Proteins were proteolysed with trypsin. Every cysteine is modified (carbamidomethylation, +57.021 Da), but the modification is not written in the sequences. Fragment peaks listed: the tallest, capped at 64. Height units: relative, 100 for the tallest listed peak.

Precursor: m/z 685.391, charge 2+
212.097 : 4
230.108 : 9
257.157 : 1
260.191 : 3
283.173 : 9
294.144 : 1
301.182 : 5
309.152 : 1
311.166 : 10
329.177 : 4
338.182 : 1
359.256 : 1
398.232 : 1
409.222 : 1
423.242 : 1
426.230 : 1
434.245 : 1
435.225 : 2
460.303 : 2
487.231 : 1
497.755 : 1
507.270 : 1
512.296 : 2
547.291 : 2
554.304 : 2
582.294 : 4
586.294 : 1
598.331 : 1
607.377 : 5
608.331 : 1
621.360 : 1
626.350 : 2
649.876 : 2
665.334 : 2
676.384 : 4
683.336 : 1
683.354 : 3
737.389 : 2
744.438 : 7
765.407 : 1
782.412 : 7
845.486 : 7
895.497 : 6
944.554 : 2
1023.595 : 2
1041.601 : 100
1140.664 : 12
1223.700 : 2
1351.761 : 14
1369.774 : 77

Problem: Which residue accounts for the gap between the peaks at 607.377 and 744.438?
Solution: The match is histidine (H): gap 137.061, residue mass 137.059.

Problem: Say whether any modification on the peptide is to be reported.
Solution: No, none.

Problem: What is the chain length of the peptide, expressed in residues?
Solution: Residue count: 13.

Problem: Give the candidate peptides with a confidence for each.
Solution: {"AGTVPVTHFTVIK": 0.99}

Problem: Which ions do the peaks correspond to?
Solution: b3-H2O at 212.097, b3 at 230.108, y2 at 260.191, a4 at 301.182, b4-H2O at 311.166, b4 at 329.177, internal VTH at 338.182, y3 at 359.256, y7^2+ at 423.242, b5 at 426.230, y4 at 460.303, y9-H2O^2+ at 512.296, y5 at 607.377, b7-H2O at 608.331, y11^2+ at 621.360, b7 at 626.350, y12^2+ at 649.876, parent-H2O^2+ at 676.384, y6 at 744.438, y7 at 845.486, y8 at 944.554, y9-H2O at 1023.595, y9 at 1041.601, y10 at 1140.664, b12 at 1223.700, parent at 1369.774

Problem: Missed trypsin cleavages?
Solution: No, none.

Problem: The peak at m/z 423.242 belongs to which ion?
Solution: It is y7^2+ at m/z 423.242: the last 7 residues (THFTVIK), charge 2+.

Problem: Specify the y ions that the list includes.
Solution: y2, y3, y4, y5, y6, y7, y8, y9, y10, y11 and y12.

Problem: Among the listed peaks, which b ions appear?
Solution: b3, b4, b5, b7 and b12.